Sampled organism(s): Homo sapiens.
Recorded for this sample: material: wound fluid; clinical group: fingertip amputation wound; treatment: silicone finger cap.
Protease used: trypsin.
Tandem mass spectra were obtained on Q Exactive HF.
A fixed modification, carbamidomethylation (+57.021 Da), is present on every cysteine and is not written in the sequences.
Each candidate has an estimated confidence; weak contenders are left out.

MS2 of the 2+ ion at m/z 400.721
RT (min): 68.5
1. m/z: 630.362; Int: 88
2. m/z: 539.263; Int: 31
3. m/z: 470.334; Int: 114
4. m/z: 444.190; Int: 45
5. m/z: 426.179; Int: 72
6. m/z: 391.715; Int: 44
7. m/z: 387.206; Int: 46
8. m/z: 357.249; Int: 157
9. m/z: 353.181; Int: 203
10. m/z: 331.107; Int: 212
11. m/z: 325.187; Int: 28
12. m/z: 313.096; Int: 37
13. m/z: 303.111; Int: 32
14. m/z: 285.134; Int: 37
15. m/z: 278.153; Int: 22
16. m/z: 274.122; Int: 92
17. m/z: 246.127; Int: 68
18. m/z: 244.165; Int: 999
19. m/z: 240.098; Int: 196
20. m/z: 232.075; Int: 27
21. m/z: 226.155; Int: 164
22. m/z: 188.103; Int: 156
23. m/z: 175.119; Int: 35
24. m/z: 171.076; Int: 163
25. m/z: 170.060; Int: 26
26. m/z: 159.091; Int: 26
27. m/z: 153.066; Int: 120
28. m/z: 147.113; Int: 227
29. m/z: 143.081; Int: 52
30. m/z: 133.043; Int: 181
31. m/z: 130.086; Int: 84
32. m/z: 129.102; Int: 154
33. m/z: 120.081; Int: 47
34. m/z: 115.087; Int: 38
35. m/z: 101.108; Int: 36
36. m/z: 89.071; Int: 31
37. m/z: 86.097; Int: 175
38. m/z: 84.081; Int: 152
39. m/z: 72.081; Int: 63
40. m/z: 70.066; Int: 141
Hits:
1. [Formyl]-AACLLPK 0.85
PTMs: formylation on the N-terminus | Matched intensity: 80% | Backbone bonds with an ion: 5 of 6 | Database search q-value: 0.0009 | Protein: Albumin (ALB, P02768) | Protein positions: 199-205 | Residues the ladder does not order: A1-A2
Labelled peaks: 244.165 y2 | 147.113 y1 | 331.107 b3 | 133.043 immonium C(cam) | 86.097 immonium L/I | 226.155 y2-H2O | 171.076 b2 | 357.249 y3 | 129.102 y1-H2O | 84.081 immonium K-NH3 | 70.066 immonium P | 153.066 b2-H2O | 470.334 y4 | 274.122 int(CL) | 630.362 y5 | 130.086 y1-NH3 | 426.179 b4-H2O | 246.127 int(CL-CO) | 143.081 a2 | 387.206 int(CLL) | 444.190 b4 | 391.715 precursor-H2O++ | 313.096 b3-H2O | 101.108 immonium K | 303.111 a3 | 539.263 b5-H2O | 232.075 int(AC)